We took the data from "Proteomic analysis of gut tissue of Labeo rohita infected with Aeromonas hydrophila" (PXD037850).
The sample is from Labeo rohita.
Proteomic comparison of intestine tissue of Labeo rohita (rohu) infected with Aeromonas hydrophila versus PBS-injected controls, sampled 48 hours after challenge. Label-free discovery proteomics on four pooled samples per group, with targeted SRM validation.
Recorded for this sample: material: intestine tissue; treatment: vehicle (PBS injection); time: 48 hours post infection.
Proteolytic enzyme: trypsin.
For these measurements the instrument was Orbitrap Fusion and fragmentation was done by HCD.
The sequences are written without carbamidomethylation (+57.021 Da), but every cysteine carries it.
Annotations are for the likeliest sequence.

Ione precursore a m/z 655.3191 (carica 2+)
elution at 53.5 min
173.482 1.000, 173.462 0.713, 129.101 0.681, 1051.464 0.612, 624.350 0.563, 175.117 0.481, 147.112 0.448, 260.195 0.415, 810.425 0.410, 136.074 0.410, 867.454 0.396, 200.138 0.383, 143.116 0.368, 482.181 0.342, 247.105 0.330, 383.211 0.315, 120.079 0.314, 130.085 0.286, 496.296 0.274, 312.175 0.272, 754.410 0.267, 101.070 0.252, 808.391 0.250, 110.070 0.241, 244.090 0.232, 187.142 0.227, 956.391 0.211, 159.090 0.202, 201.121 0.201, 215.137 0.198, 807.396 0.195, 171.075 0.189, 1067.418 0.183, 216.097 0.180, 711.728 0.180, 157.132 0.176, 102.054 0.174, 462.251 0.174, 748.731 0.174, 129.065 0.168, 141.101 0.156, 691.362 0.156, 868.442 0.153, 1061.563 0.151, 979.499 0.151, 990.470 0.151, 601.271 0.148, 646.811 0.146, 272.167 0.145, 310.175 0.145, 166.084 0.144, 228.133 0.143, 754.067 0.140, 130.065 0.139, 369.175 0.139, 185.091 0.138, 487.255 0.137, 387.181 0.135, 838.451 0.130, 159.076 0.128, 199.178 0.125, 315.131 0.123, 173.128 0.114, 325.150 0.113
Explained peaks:
y1 +R	175.117
y2 +H	312.175
y3 +A	383.211
y4 +L	496.296
y5 +Q	624.350
y6 +W	810.425
y7 +G	867.454
b5-H2O	482.181
a2	185.091
Imm-Q	101.070
Imm-E	102.054
Imm-H	110.070
Imm-W	159.090
Interpretation: [-17.0265]-QTETGWQLAHR
Match confidence: 99%
Competing matches: none close
Modifications: cyclisation to pyroglutamate on the N-terminus
Formula: C57H84N18O18
Calculated monoisotopic mass: 1308.6211 Da
Precursor mass error: +1.9 ppm
Backbone bonds with an ion: 7 of 10
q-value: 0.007
Neutral mass: 1308.624 Da
Stretches of unproven order: Q1-T4